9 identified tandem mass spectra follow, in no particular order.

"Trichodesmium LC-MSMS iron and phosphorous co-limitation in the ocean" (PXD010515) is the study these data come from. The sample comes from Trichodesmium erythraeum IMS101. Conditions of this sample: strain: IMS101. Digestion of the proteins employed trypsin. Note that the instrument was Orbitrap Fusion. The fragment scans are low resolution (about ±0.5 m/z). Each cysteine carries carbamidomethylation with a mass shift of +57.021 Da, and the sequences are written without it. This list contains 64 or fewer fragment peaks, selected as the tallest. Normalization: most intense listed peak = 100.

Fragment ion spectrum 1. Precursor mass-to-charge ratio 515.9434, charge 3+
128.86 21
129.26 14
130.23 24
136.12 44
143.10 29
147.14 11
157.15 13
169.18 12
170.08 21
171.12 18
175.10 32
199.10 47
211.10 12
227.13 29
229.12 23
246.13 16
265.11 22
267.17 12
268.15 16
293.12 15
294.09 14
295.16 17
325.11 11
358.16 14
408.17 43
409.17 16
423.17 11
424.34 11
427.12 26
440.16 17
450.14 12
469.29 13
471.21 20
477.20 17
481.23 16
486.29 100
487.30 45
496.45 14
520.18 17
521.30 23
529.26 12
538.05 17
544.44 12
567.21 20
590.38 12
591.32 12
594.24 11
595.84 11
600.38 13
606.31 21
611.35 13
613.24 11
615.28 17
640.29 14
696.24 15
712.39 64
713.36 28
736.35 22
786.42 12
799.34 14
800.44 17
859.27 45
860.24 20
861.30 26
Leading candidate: YEDLILSPEPTLR
Reliability: firm
Close rivals: nothing close
Molecular formula: C70H112N16O23
Calculated monoisotopic mass: 1544.8086 Da
Explained intensity: 37%
Backbone bonds with an ion: 8 of 12
Assigned peaks: 136.12 is imm Y, 175.10 is y1, 265.11 is a2, 293.12 is b2, 408.17 is b3, 409.17 is b3 13C, 469.29 is y4-NH3, 486.29 is y4, 487.30 is y4 13C, 521.30 is b4, 606.31 is a5, 615.28 is y5, 712.39 is y6, 713.36 is y6 13C, 799.34 is y7

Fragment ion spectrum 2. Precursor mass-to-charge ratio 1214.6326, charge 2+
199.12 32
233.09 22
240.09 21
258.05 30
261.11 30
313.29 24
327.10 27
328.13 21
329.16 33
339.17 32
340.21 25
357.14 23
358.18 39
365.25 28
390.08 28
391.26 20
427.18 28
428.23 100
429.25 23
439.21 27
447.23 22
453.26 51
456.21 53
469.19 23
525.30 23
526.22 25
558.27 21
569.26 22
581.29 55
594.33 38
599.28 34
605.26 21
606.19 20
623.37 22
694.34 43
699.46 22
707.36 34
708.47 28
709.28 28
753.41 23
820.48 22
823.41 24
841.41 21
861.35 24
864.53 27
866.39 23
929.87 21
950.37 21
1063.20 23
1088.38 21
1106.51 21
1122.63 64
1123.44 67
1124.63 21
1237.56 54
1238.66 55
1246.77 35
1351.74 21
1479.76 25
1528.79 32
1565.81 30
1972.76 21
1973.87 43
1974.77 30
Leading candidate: KLDVPYFSQLDNSTLLFGAGSR
Reliability: firm
Close rivals: nothing close
Molecular formula: C110H170N28O34
Calculated monoisotopic mass: 2427.2434 Da
Explained intensity: 34%
Backbone bonds with an ion: 11 of 21
Assigned peaks: 329.16 is a3, 339.17 is b3-H2O, 357.14 is b3, 390.08 is y4, 428.23 is a4, 439.21 is b4-NH3, 447.23 is y5, 456.21 is b4, 525.30 is a5, 594.33 is y6, 699.46 is b6-NH3, 707.36 is y7, 820.48 is y8, 950.37 is b8, 1122.63 is y11, 1237.56 is y12, 1479.76 is a13, 1565.81 is y15, 1972.76 is y18

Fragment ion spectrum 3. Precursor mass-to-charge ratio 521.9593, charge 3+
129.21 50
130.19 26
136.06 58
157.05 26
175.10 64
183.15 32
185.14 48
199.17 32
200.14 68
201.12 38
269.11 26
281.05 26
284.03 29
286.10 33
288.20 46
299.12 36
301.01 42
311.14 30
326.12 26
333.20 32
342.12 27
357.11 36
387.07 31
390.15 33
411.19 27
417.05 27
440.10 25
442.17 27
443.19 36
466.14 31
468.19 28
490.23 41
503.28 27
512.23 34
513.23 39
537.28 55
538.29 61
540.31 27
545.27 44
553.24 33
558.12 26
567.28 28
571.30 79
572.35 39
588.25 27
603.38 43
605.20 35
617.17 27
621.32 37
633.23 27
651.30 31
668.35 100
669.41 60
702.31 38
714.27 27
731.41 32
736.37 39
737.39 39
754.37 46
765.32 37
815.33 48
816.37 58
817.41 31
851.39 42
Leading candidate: SPILTLEAAPPPTEK
Reliability: good
Close rivals: nothing close
Molecular formula: C71H118N16O23
Calculated monoisotopic mass: 1562.8556 Da
Explained intensity: 16%
Backbone bonds with an ion: 6 of 14
Assigned peaks: 157.05 is a2, 185.14 is b2, 411.19 is b4, 512.23 is b5, 571.30 is y5, 572.35 is y5 13C, 668.35 is y6, 754.37 is b7

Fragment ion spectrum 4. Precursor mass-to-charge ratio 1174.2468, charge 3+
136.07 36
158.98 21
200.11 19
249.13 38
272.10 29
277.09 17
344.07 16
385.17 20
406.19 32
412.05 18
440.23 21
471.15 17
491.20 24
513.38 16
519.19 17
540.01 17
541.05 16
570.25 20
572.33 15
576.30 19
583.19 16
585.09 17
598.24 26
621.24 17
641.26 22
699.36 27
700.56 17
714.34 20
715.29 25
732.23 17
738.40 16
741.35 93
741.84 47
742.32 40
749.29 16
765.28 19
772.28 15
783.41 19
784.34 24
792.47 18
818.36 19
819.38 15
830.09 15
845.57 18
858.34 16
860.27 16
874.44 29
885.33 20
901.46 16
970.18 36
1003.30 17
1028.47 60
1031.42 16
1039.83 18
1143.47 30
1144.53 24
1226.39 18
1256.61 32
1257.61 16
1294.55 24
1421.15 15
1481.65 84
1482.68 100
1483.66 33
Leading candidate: YLELM[Oxidation]TQLSQAANSWSSIPQIDEAEGEKLPR
Reliability: good
Close rivals: nothing close
Molecular formula: C153H242N40O53S
Calculated monoisotopic mass: 3519.7192 Da
Explained intensity: 43%
Backbone bonds with an ion: 13 of 30
Assigned peaks: 136.07 is imm Y, 158.98 is imm W, 249.13 is a2, 272.10 is y2, 277.09 is b2, 385.17 is y3, 406.19 is b3, 491.20 is a4, 513.38 is y4, 519.19 is b4, 572.33 is y10++, 699.36 is y6, 741.35 is y13++, 749.29 is b6-H2O, 885.33 is y16++, 1028.47 is y9, 1143.47 is y10, 1144.53 is y10 13C, 1256.61 is y11, 1257.61 is y11 13C, 1294.55 is b11, 1481.65 is y13

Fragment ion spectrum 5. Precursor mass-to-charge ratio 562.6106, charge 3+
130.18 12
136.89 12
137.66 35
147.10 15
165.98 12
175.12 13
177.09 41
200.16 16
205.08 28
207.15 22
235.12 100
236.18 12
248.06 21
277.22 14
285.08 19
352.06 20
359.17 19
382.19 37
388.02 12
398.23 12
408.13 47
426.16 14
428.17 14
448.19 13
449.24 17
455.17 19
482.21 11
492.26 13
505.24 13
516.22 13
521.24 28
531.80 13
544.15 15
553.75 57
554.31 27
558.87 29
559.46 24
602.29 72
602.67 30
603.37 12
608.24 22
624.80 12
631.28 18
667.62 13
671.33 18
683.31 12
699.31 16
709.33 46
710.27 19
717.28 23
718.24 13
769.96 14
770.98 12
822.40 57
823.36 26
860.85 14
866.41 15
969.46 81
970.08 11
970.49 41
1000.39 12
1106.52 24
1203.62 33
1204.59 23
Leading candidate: FGFMPHFLTSICTK
Reliability: firm
Close rivals: nothing close
Molecular formula: C79H116N18O19S2
Calculated monoisotopic mass: 1684.8106 Da
Explained intensity: 50%
Backbone bonds with an ion: 13 of 13
Assigned peaks: 147.10 is y1, 177.09 is a2, 205.08 is b2, 248.06 is y2, 352.06 is b3, 359.17 is b6++, 408.13 is y3, 455.17 is a4, 521.24 is y4, 553.75 is y9++, 602.29 is y10++, 608.24 is y5, 699.31 is b6-H2O, 709.33 is y6, 710.27 is y6 13C, 717.28 is b6, 718.24 is b6 13C, 769.96 is y13++, 822.40 is y7, 823.36 is y7 13C, 969.46 is y8, 1106.52 is y9, 1203.62 is y10, 1204.59 is y10 13C

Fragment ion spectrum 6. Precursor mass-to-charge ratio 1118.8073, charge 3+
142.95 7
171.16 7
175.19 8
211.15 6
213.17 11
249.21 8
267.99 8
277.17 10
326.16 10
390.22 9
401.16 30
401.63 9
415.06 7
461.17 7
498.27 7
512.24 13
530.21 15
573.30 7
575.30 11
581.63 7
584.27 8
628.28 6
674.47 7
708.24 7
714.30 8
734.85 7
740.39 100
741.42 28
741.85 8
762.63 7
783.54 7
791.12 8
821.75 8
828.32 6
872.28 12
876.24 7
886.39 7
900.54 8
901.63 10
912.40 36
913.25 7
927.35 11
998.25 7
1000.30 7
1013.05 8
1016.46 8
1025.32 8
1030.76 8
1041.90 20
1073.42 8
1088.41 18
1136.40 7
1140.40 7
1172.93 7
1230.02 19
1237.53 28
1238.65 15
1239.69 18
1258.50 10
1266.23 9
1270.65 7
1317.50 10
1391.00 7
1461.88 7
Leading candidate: YLISM[Oxidation]DENSENNADSDDSTPDIGDPIEPER
Reliability: good
Close rivals: nothing close
Molecular formula: C136H208N36O61S
Calculated monoisotopic mass: 3353.4001 Da
Explained intensity: 45%
Backbone bonds with an ion: 11 of 29
Assigned peaks: 175.19 is y1, 249.21 is a2, 277.17 is b2, 390.22 is b3, 401.16 is y3, 512.24 is y4-H2O, 530.21 is y4, 740.39 is y6, 741.42 is y6 13C, 828.32 is y15++, 872.28 is y16++, 912.40 is y8, 913.25 is y8 13C, 1013.05 is y19-H2O++, 1140.40 is y10, 1237.53 is y11, 1238.65 is y11 13C

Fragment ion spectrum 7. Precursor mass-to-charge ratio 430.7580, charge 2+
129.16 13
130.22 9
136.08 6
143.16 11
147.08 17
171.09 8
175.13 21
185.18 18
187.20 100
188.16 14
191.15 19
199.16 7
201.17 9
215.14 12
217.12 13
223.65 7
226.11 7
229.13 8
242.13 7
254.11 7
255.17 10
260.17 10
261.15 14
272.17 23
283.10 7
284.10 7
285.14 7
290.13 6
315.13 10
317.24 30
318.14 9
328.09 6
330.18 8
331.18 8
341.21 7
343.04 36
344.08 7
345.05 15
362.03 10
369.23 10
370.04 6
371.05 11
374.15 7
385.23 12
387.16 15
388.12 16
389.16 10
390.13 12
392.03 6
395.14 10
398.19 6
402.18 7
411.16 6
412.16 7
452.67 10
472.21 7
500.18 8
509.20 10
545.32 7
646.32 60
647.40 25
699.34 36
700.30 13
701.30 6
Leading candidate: TISELGLK
Reliability: good
Close rivals: nothing close
Molecular formula: C38H69N9O13
Calculated monoisotopic mass: 859.5015 Da
Explained intensity: 32%
Backbone bonds with an ion: 4 of 7
Assigned peaks: 129.16 is y1-H2O, 147.08 is y1, 187.20 is a2, 215.14 is b2, 242.13 is y2-H2O, 260.17 is y2, 317.24 is y3, 646.32 is y6, 647.40 is y6 13C

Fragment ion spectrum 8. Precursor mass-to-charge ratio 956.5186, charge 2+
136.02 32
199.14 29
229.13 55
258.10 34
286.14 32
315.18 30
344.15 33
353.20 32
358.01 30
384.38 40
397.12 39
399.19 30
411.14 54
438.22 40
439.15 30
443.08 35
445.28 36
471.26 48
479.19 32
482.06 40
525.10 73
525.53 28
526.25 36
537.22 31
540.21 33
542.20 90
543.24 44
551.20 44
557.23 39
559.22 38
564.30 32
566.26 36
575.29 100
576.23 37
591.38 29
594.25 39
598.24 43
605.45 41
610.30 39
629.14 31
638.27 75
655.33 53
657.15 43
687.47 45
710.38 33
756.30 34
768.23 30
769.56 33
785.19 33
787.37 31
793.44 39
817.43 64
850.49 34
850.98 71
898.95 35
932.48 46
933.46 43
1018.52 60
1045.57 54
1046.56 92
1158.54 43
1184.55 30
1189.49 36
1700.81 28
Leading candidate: VLPESNNIIDEIVESIK
Reliability: good
Close rivals: nothing close
Molecular formula: C84H142N20O30
Calculated monoisotopic mass: 1911.0201 Da
Explained intensity: 14%
Backbone bonds with an ion: 6 of 16
Assigned peaks: 575.29 is y5, 576.23 is y5 13C, 817.43 is y7, 850.49 is y15++, 932.48 is y8, 1045.57 is y9, 1158.54 is y10

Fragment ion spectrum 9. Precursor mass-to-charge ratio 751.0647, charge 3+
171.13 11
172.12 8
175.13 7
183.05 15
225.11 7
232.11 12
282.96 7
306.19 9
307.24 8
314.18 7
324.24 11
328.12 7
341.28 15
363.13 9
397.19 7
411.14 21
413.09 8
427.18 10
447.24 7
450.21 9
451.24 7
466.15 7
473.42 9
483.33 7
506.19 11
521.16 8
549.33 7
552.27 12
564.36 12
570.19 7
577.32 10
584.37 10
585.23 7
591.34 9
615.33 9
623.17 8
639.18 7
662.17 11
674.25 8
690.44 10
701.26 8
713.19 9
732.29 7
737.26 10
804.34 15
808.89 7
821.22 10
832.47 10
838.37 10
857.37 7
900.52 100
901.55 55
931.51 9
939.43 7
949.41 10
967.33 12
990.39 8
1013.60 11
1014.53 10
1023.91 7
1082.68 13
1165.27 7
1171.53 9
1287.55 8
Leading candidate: CVEQGYTELSALPILLFAAR
Reliability: good
Close rivals: nothing close
Molecular formula: C102H163N25O30S
Calculated monoisotopic mass: 2250.1718 Da
Explained intensity: 39%
Backbone bonds with an ion: 8 of 19
Assigned peaks: 175.13 is y1, 232.11 is a2, 447.24 is y4-NH3, 577.32 is y5, 584.37 is b10++, 690.44 is y6, 737.26 is b6, 821.22 is b7-NH3, 838.37 is b7 or b15++, 900.52 is y8, 901.55 is y8 13C, 939.43 is a8, 949.41 is b8-H2O, 967.33 is b8, 1013.60 is y9